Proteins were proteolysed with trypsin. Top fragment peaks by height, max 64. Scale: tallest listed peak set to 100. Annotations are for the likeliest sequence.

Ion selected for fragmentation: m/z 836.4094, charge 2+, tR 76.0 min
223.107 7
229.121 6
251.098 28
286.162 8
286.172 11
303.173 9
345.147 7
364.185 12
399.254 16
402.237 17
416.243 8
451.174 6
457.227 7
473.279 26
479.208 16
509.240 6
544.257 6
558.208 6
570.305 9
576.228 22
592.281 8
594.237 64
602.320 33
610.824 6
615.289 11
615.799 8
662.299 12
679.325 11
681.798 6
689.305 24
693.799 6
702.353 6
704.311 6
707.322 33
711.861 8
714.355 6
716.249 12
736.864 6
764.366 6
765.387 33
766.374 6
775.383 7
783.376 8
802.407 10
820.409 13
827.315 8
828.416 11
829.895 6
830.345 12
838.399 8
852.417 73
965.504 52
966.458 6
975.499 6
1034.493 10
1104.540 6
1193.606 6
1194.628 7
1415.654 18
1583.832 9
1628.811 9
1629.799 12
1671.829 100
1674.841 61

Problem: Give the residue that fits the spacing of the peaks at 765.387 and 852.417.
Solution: The step is 87.030; serine (S) has residue mass 87.032 and matches it.

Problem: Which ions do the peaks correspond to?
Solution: 303.173 y3 +GAR, 402.237 y4 +V, 473.279 y5 +A, 602.320 y6 +E, 765.387 y7 +Y, 852.417 y8 +S, 965.504 y9 +L, 1193.606 y11 +DI, 251.098 b2 +SY, 364.185 b3 +L, 479.208 b4 +D, 594.237 b5 +D, 707.322 b6 +I, 820.409 b7 +L, 702.353 y13-H2O++, 576.228 b5-H2O, 689.305 b6-H2O, 802.407 b7-H2O, 223.107 a2, 679.325 a6, 457.227 int. LDDI

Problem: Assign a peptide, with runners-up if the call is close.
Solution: SYLDDILSYEAVGAR
Assignment confidence: very high, 99%
Alternative assignments: none found

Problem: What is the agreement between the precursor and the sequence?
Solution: The error is -6.5 ppm relative to the theoretical m/z of 836.4149.

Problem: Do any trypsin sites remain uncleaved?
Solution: Count: 0.